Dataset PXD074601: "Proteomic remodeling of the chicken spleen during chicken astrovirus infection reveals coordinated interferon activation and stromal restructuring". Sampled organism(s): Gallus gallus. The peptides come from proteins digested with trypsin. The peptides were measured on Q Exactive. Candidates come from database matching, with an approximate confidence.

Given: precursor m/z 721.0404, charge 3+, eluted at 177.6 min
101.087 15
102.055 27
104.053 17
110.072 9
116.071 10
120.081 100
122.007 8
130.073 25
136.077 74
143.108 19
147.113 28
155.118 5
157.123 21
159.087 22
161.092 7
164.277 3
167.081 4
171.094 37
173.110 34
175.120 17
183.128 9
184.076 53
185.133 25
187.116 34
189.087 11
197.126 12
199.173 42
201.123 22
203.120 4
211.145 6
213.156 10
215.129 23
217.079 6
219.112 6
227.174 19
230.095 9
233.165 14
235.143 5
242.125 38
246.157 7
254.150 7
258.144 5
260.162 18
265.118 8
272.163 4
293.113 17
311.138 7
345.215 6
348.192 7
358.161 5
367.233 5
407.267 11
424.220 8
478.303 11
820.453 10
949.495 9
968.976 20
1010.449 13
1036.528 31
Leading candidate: STAISLFYELSENDLAFIK
Posterior probability: 90%
PTMs: none
Elemental formula: C100H153N21O32
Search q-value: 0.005
From protein: Elongation factor 2 (EEF2, Q90705)
Precursor neutral mass: 2160.099 Da
Stretches of unproven order: S1-T2, A3-L10, N13-L15, F17-I18
Peak labels:
immonium E: 102.055
immonium F: 120.081
immonium Y: 136.077
y1: 147.113
a2: 161.092
b2: 189.087
int. AIS-H2O: 254.150
int. AIS: 272.163
int. SLF: 348.192
y3: 407.267
int. LFY: 424.220
y4: 478.303
y7: 820.453
y8: 949.495
y9: 1036.528